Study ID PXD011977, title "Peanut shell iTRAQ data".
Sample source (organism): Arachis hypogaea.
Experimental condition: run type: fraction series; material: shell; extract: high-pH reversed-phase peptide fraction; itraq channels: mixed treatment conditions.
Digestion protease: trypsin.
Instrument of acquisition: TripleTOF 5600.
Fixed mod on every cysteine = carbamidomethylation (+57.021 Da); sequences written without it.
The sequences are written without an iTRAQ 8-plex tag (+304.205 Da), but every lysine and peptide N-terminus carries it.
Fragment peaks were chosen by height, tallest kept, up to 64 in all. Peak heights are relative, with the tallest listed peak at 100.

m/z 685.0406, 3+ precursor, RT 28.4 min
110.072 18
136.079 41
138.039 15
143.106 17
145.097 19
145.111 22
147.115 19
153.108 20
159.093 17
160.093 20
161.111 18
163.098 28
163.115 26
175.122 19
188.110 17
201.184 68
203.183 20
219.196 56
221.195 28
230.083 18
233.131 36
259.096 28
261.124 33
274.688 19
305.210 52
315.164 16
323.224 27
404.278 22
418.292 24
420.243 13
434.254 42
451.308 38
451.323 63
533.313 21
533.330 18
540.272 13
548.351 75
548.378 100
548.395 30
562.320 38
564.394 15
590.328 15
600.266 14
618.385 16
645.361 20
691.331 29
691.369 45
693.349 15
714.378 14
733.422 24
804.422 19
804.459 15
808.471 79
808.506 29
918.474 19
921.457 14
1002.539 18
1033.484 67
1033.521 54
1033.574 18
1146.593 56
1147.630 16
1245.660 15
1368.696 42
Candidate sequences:
1) EQEINDLVPYPK, 99%
Share of listed intensity explained: 24%
Cleavages seen: 9 of 11
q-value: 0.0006
Precursor neutral mass: 2052.100 Da
Order taken from the database: I4-N5, P9-Y10
Peak labels: 451.323 (y1), 548.378 (y2), 274.688 (y2^2+), 434.254 (b1), 562.320 (b2), 691.369 (b3), 918.474 (b5), 1033.521 (b6), 1146.593 (b7), 1245.660 (b8)